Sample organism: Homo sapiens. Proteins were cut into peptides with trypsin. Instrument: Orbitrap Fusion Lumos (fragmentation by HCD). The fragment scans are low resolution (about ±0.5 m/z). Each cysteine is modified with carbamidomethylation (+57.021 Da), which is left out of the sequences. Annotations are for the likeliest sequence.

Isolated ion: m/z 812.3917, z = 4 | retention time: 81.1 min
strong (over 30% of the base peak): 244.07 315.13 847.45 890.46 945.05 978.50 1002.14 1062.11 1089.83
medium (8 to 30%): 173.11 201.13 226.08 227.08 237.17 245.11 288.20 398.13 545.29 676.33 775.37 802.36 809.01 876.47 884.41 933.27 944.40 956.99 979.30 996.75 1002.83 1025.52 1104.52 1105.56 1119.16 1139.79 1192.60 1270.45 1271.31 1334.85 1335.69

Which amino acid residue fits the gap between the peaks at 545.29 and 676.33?
Between the peaks lies a gap of 131.04, matching methionine (M), for which the residue mass is 131.04.

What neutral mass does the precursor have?
3245.538 Da = 4 × (m/z − 1.00728).

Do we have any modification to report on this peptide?
No, there is none to report.

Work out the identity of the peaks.
y2+ +LR 288.20, y5+ +GAE 545.29, y6+ +M 676.33, y7+ +V 775.37, y8+ +T 876.47, y11+ +GNG 1104.52, y18++ 996.75, y19++ +G 1025.52, y20++ +E 1089.83, y22+++ +FV 809.01, y23++ +D 1270.45, y23+++ 847.45, y24++ +E 1334.85, y24+++ 890.46, y26+++ +TY 978.50, y27+++ +A 1002.14, b2+ +DQ 244.07, b3+ +A 315.13, b2-H2O+ 226.08, b2-NH3+ 227.08, b4-H2O+ 398.13, b26+++ or y25+++ 944.40, y11+ M+1 1105.56

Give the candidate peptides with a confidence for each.
DQATYEDFVEGLRVFDKEGNGTVMGAELR - secure

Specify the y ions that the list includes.
y2, y5, y6, y7, y8, y11, y18, y19, y20, y22, y23, y24, y26 and y27.

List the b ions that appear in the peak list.
b2 and b3.

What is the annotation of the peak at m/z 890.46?
The m/z 890.46 peak is y24+++, meaning the last 24 residues (EDFVEGLRVFDKEGNGTVMGAELR), charge 3+.